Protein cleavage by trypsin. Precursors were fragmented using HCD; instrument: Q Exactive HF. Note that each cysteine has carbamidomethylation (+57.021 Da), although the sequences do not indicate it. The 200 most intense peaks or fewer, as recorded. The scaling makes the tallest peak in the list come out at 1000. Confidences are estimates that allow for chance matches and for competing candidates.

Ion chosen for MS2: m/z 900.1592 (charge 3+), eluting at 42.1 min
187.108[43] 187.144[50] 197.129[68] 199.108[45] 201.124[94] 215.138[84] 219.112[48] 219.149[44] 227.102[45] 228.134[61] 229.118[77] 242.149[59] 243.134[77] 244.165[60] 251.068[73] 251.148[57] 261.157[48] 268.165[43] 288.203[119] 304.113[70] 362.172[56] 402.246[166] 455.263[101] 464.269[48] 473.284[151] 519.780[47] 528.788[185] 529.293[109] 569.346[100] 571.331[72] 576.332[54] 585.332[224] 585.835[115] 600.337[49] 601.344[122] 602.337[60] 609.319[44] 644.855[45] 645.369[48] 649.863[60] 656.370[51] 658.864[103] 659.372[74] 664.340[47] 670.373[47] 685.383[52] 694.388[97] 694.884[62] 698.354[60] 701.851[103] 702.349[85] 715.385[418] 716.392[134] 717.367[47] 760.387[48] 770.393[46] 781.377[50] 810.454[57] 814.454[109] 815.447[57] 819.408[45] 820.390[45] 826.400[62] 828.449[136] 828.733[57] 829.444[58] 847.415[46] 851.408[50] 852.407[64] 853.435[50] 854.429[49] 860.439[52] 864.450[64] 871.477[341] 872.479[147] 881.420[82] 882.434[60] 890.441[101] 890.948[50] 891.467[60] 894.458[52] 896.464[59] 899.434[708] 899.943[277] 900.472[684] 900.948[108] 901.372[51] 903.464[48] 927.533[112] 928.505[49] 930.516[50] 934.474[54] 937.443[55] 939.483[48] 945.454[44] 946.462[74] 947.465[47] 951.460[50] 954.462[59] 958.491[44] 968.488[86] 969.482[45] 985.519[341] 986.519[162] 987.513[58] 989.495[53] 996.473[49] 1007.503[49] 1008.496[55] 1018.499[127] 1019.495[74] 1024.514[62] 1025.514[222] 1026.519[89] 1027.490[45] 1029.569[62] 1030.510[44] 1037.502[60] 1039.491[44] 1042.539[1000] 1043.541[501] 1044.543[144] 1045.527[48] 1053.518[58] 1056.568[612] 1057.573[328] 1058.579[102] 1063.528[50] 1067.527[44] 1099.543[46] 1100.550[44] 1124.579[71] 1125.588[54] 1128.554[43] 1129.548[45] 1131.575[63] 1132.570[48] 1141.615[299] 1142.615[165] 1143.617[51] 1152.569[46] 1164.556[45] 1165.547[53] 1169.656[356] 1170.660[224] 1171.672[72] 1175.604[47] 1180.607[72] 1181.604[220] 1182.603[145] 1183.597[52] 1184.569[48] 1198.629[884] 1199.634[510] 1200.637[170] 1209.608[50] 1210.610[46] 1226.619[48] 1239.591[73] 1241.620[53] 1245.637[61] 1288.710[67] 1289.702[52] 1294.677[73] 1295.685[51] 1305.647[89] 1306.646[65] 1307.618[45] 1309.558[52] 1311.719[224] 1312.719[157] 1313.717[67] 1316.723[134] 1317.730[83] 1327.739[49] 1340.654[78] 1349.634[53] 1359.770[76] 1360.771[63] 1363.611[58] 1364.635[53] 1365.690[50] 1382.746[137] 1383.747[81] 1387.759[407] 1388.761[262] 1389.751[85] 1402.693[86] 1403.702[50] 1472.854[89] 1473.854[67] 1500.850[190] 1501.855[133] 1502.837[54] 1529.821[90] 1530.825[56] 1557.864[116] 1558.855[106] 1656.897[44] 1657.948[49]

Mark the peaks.
201.124 VT internal, 215.138 EL-CO internal, 219.112 FA internal, 228.134 NL internal, 229.118 VE internal, 242.149 AIG internal, 243.134 EL internal, 288.203 y2, 402.246 y3, 455.263 b9-H2O++, 464.269 b9++, 473.284 y4, 519.780 b10-H2O++, 528.788 b10++, 529.293 b10++ iso1, 569.346 b5, 576.332 b11-H2O++, 585.332 b11++, 585.835 b11++ iso1, 601.344 y5, 649.863 b12-H2O++, 658.864 b12++, 659.372 b12++ iso1, 685.383 b13-H2O++, 694.388 b13++, 694.884 b13++ iso1, 698.354 y6-NH3, 715.385 y6, 716.392 y6 iso1, 810.454 b8-H2O, 814.454 y7, 828.449 b8, 871.477 y8, 872.479 y8 iso1, 927.533 b9, 968.488 y9-NH3, 985.519 y9, 986.519 y9 iso1, 1025.514 y10-NH3, 1026.519 y10-NH3 iso1, 1042.539 y10, 1043.541 y10 iso1, 1044.543 y10 iso2, 1056.568 b10, 1057.573 b10 iso1, 1058.579 b10 iso2, 1124.579 y11-NH3, 1125.588 y11-NH3 iso1, 1141.615 y11, 1142.615 y11 iso1, 1143.617 y11 iso2, 1169.656 b11, 1170.660 b11 iso1, 1171.672 b11 iso2, 1181.604 y12-NH3, 1182.603 y12-NH3 iso1, 1183.597 y12-NH3 iso2, 1198.629 y12, 1199.634 y12 iso1, 1200.637 y12 iso2, 1294.677 y13-NH3, 1295.685 y13-NH3 iso1, 1311.719 y13, 1312.719 y13 iso1, 1313.717 y13 iso2, 1316.723 b12, 1317.730 b12 iso1, 1359.770 a13, 1360.771 a13 iso1, 1382.746 y14, 1383.747 y14 iso1, 1387.759 b13, 1388.761 b13 iso1, 1472.854 a14, 1473.854 a14 iso1, 1500.850 b14, 1501.855 b14 iso1, 1529.821 y15, 1530.825 y15 iso1, 1557.864 b15, 1558.855 b15 iso1

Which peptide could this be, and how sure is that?
ARELVTGTVEIFAIGVGNGVNQANLR
How sure: 99%
Other candidates: none in contention

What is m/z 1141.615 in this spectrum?
The m/z 1141.615 peak is y11, meaning the last 11 residues (VGNGVNQANLR), charge 1+.

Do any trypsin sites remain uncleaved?
It contains 1, located after R2.

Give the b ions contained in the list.
b5, b8, b9, b10, b11, b12, b13, b14 and b15.

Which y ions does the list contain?
y2, y3, y4, y5, y6, y7, y8, y9, y10, y11, y12, y13, y14 and y15.